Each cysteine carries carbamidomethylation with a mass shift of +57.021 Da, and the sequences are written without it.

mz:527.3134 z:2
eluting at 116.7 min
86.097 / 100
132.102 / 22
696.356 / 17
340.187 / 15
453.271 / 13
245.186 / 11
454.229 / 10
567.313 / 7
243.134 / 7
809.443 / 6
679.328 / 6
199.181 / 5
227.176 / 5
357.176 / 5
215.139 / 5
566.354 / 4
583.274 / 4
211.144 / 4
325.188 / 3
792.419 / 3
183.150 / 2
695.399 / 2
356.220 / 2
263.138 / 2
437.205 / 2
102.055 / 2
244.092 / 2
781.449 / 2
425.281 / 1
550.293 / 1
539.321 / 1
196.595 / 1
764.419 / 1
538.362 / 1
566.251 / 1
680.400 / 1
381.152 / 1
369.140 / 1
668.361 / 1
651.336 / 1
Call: IENPLELLL
Chance of being right: 0.99
Precursor mass error: +0.5 ppm | Explained intensity: 91% | Bonds covered: 7 of 8 | Protein match: Acetyltransferase component of pyruvate dehydrogenase complex (SMACR_09047, A0A8S8ZK53) | Position in protein: 452-460 | Taxon: Sordaria macrospora
Peak identities: Imm-L/I at 86.097, Imm-E at 102.055, y1 at 132.102, PL-CO internal at 183.150, PL internal at 211.144, a2 at 215.139, y2-H2O at 227.176, b2 at 243.134, EN internal at 244.092, y2 at 245.186, NPL internal at 325.188, PLE internal at 340.187, LEL internal at 356.220, b3 at 357.176, b4-NH3 at 437.205, PLEL internal at 453.271, b4 at 454.229, a5 at 539.321, b5-NH3 at 550.293, PLELL internal at 566.354, b5 at 567.313, a6 at 668.361, b6-NH3 at 679.328, b6 at 696.356, a7 at 781.449, b7-NH3 at 792.419, b7 at 809.443

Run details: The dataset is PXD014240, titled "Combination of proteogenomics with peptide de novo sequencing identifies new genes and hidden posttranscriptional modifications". Organism of origin: Sordaria macrospora. Sample conditions: strain: R19027 (wild type); genotype: wild type; genome: PRJNA391581; material: mycelium; time: 7 days; medium: BMM liquid medium; method: trypsin digestion, pH 8. enzyme=trypsin.